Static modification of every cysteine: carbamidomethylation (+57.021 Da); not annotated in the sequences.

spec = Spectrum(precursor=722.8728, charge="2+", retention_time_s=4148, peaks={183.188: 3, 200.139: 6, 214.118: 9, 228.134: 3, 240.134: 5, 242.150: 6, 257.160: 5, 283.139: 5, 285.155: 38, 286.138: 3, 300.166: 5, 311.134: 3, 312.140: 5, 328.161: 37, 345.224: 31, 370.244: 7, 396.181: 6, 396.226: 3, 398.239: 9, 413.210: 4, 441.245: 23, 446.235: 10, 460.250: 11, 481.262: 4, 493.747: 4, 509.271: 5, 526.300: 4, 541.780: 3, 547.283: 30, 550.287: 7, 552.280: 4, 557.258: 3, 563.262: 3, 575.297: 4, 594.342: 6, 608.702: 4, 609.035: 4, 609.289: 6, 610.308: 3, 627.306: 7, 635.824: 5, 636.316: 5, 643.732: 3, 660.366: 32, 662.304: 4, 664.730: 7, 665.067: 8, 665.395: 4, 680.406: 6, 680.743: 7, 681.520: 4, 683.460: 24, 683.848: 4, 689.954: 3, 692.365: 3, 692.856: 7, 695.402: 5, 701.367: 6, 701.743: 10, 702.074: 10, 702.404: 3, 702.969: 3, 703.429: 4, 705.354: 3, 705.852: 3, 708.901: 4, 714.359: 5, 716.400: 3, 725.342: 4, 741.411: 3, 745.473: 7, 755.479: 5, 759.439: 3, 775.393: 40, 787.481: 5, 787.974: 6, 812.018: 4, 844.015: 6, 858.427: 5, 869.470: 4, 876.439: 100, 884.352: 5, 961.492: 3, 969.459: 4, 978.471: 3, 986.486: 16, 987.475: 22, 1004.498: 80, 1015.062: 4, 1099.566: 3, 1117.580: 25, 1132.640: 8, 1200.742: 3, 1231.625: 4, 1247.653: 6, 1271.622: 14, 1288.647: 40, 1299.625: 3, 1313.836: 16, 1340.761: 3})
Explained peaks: [(200.139, "internal NL-CO"), (214.118, "b2"), (228.134, "internal NL"), (242.150, "internal LQ"), (285.155, "internal GNL"), (286.138, "internal DGL"), (300.166, "a3"), (311.134, "b3-NH3"), (328.161, "b3"), (345.224, "y3"), (413.210, "internal GNLQ"), (441.245, "b4"), (460.250, "y4"), (493.747, "y9-H2O++"), (547.283, "y5"), (550.287, "y10-H2O++"), (552.280, "b5-NH3"), (635.824, "y12-H2O++"), (636.316, "y12-NH3++"), (660.366, "y6"), (714.359, "prec-NH3++"), (775.393, "y7"), (858.427, "y8-H2O"), (876.439, "y8"), (986.486, "y9-H2O"), (987.475, "y9-NH3"), (1004.498, "y9"), (1099.566, "y10-H2O"), (1117.580, "y10"), (1231.625, "y11"), (1271.622, "y12-NH3"), (1288.647, "y12")]
Top hit: [+43.0058]-IGNLQTDLSDGLR [99%]
Modifications: carbamylation on the N-terminus; Precursor mass error: -0.5 ppm; Share of listed intensity explained: 63%; Order not fixed by the main ion series: G11-R13

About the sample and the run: Organism of origin: Homo sapiens. Enzyme: trypsin. Acquired with HCD fragmentation.